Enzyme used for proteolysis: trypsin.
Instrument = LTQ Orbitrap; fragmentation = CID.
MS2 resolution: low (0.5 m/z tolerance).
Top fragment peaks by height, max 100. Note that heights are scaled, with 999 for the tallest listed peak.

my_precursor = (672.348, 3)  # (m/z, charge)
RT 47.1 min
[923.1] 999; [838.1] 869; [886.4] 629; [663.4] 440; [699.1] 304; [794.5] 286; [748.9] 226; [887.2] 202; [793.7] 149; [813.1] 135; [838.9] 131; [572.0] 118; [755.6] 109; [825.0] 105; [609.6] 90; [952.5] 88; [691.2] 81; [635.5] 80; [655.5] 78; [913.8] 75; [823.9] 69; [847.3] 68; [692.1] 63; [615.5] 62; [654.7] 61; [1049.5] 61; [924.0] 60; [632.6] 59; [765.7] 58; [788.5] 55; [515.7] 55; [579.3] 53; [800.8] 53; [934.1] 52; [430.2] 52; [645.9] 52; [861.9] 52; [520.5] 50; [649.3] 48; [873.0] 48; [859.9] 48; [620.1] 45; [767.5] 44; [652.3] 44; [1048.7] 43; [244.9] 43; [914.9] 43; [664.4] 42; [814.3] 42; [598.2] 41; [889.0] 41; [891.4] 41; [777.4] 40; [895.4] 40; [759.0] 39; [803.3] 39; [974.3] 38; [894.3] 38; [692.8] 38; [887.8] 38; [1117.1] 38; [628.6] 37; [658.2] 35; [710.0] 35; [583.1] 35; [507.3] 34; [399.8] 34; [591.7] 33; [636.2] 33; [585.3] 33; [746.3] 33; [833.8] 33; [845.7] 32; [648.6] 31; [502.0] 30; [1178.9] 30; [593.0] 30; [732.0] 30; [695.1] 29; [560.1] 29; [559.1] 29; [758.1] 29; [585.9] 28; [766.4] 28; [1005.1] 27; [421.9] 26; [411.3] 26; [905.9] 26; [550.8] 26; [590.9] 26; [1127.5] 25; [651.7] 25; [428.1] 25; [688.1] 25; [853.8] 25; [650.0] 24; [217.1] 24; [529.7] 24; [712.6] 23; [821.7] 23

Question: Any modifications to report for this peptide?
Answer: Yes, list oxidation on M11.

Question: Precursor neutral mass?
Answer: 2014.022 Da, from (m/z − 1.00728) × 3.

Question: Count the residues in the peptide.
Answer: It has 19 residues.

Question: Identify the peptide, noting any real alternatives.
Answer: {"AVGLSGQFLHM[+15.9949]LLSDGPEK": "99%"}

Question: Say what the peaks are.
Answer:
y4	430.2
y10^2	572.0
b12^2	635.5
b15^2	793.7
y14^2	794.5
b16-18^2	813.1
y15^2	838.1
y17^2	923.1

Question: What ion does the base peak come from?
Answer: The peak at m/z 923.1 is y17^2: the last 17 residues (GLSGQFLHMLLSDGPEK), charge 2+.

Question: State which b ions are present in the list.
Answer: b12 and b15.

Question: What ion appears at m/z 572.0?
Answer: mz=572.0; ion=y10^2; description=the last 10 residues (HMLLSDGPEK), charge 2+